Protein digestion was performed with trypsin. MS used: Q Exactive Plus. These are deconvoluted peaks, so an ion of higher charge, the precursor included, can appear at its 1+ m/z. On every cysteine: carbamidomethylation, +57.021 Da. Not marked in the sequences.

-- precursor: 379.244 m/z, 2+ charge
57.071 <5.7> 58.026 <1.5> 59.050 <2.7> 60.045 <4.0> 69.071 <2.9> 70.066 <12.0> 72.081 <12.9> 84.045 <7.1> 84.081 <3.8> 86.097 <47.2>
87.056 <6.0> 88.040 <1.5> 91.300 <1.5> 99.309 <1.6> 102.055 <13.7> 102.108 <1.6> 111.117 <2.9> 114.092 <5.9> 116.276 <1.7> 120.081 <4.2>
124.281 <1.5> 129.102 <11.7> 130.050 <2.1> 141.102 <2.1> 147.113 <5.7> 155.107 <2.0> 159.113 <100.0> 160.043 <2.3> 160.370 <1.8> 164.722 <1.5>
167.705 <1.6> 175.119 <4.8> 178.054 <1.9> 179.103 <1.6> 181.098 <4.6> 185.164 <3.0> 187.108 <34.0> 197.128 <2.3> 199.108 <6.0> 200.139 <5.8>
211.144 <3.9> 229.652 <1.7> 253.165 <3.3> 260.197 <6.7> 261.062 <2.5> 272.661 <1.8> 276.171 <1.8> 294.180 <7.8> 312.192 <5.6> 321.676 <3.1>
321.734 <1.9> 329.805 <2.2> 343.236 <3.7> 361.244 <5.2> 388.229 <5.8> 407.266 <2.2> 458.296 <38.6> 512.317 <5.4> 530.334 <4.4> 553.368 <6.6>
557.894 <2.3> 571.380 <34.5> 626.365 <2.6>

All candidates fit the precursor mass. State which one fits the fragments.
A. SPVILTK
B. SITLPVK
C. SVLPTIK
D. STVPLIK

C
Matched fragment ions of the b and y series: 2 for A, 3 for B, 7 for C and 2 for D.

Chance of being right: 0.95
Peak assignments:
a2+	159.11
imm L/I	86.10
y4+	458.30
y5+	571.38
b2+	187.11
imm V	72.08
imm P	70.07
y1-H2O+	129.10
int. LPT-H2O	294.18
y2+	260.20
y5-H2O+	553.37
int. PT	199.11
y1+	147.11
int. LPT	312.19
y3+	361.24
int. PT-H2O	181.10
a1+	60.05
int. LP	211.14
imm K-NH3	84.08
y3-H2O+	343.24
y4++	229.65